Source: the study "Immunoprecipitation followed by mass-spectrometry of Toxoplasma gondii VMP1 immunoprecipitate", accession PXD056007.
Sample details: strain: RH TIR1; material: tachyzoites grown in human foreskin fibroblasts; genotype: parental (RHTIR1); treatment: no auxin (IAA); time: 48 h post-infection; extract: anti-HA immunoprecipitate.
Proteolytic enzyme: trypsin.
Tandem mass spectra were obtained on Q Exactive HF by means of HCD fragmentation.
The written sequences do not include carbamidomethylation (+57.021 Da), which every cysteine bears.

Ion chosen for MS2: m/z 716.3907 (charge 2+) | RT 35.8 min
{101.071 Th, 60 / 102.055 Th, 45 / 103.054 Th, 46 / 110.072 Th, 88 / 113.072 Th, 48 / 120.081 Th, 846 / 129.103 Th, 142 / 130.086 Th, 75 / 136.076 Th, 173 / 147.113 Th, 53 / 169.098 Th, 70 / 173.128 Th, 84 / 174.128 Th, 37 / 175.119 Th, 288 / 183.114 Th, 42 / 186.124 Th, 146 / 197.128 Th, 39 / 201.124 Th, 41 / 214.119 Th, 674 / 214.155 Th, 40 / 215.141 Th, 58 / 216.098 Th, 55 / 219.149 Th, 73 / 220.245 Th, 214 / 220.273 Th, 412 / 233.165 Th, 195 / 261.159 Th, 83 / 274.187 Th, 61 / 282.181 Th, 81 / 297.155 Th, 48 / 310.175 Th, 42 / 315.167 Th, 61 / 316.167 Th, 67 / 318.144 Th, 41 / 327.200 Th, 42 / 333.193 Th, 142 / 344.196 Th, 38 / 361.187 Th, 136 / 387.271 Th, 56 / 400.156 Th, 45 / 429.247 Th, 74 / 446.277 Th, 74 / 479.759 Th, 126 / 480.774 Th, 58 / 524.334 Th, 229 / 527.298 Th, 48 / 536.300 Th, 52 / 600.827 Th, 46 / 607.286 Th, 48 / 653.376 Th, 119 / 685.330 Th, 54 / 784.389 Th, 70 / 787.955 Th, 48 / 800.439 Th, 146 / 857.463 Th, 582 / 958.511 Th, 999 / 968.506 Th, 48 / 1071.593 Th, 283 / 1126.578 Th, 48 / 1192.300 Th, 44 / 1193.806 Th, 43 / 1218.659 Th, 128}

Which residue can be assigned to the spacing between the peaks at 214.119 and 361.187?
The gap is 147.068, which matches phenylalanine (F), residue mass 147.068.

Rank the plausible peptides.
GGVFLTGFEHLVR
How sure: 99%

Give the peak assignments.
y8: 958.511
imm(F): 120.081
b3: 214.119
y7: 857.463
y1: 175.119
y9: 1071.593
y4: 524.334
int(FL-CO): 233.165
a3: 186.124
y6: 800.439
a4: 333.193
b4: 361.187
y10: 1218.659
y8^2+: 479.759
y5: 653.376
imm(H): 110.072
int(FL): 261.159
y2: 274.187
int(LT): 215.141
y3: 387.271
y9^2+: 536.300
y9-H2O^2+: 527.298
y10-H2O^2+: 600.827
imm(E): 102.055
int(LT-H2O): 197.128

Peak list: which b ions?
b3 and b4.

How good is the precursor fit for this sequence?
The calculated m/z is 716.3908, so the error is -0.1 ppm.

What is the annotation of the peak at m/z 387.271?
At m/z 387.271: y3, corresponding to the last 3 residues (LVR), charge 1+.

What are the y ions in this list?
y1, y2, y3, y4, y5, y6, y7, y8, y9 and y10.